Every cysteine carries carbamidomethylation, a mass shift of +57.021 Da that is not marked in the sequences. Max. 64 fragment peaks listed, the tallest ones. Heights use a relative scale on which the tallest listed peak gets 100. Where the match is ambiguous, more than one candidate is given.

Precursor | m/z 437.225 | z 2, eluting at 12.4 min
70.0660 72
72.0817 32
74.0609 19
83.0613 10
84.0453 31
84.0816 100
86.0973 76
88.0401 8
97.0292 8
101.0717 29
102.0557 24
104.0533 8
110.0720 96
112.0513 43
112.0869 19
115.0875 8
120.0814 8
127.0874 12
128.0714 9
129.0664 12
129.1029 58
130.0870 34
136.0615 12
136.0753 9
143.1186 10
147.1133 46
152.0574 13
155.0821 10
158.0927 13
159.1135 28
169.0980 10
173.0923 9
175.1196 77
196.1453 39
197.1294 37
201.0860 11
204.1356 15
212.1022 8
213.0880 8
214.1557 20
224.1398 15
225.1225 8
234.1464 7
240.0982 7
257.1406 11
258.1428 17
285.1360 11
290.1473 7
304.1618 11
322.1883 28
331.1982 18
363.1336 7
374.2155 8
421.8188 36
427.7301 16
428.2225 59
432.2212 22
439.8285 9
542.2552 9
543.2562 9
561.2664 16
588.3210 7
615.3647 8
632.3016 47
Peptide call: QLAEQER
Estimated confidence: confident
Modified residues: none; Elemental formula: C35H60N12O14; Calculated mass: 872.4352 Da; Share of listed intensity explained: 32%; Bonds covered: 5 of 6; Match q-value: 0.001; Measured neutral mass: 872.435 Da; Order not shown by the fragments: Q1-L2
Assigned peaks: 175.1196 y_1, 304.1618 y_2, 432.2212 y_3, 561.2664 y_4, 632.3016 y_5, 158.0927 y_1-NH3, 543.2562 y_4-H2O, 224.1398 b_2-H2O, 225.1225 b_2-NH3, 101.0717 a_1, 214.1557 a_2, 428.2225 p-H2O^2, 84.0453 immonium E-H2O, 86.0973 immonium L/I, 102.0557 immonium E, 112.0869 immonium R-NH3

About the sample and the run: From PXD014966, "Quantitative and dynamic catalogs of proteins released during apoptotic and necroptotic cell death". Origin (species): Homo sapiens. Recorded for this sample: time: 3 h; method: label-free. The digestion used trypsin. Acquired with HCD fragmentation.